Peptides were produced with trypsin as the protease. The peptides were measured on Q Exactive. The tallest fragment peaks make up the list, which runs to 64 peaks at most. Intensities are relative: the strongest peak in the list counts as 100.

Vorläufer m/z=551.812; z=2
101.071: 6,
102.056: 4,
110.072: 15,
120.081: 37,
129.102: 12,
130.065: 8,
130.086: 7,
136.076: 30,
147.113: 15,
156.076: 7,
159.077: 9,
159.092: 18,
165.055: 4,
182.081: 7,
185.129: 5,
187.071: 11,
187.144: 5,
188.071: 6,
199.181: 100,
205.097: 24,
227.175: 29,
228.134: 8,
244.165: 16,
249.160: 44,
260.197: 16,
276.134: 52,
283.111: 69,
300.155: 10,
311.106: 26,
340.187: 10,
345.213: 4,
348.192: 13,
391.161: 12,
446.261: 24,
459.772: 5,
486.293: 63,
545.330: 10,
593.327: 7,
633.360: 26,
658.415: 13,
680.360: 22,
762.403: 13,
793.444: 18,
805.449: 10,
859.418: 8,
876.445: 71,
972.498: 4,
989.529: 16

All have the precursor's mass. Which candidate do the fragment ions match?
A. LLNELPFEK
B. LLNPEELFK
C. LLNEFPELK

C (LLNEFPELK).

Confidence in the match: 99%
Ions assigned: 102.056 Imm-E, 120.081 Imm-F, 129.102 y1-H2O, 130.086 y1-NH3, 147.113 y1, 199.181 a2, 227.175 b2, 228.134 LN internal, 260.197 y2, 340.187 PEL internal, 391.161 NEF internal, 486.293 y4, 633.360 y5, 762.403 y6, 859.418 y7-NH3, 876.445 y7, 972.498 y8-NH3, 989.529 y8